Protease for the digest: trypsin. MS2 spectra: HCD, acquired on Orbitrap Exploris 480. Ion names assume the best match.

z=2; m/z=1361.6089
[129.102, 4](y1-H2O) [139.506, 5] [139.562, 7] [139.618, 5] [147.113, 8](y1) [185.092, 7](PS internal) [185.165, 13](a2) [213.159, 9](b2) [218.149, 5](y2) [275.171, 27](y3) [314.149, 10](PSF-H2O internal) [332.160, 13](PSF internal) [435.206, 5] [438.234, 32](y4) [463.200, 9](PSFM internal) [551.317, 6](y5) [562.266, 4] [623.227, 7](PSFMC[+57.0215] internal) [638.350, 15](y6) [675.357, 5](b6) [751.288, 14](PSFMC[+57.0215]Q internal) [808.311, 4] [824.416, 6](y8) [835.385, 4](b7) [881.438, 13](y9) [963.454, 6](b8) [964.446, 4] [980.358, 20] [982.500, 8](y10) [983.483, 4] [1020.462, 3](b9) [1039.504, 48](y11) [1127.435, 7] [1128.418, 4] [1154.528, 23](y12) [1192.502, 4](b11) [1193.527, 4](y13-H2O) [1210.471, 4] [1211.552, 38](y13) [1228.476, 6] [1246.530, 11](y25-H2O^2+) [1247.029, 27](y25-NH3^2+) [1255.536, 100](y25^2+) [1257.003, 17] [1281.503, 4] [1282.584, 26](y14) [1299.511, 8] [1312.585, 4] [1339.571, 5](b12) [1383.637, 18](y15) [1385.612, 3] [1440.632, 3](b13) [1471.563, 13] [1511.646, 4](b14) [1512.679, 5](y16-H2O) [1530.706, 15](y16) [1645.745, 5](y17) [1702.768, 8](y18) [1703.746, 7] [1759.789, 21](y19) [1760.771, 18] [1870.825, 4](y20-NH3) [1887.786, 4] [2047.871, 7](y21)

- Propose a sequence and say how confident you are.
  VIPSFMC[+57.0215]QGGDFTAGN[+0.9840]GTGGESIYGAK
Conf.: high, 99%
Alternative assignments: none found

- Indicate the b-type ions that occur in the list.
  b2, b6, b7, b8, b9, b11, b12, b13 and b14.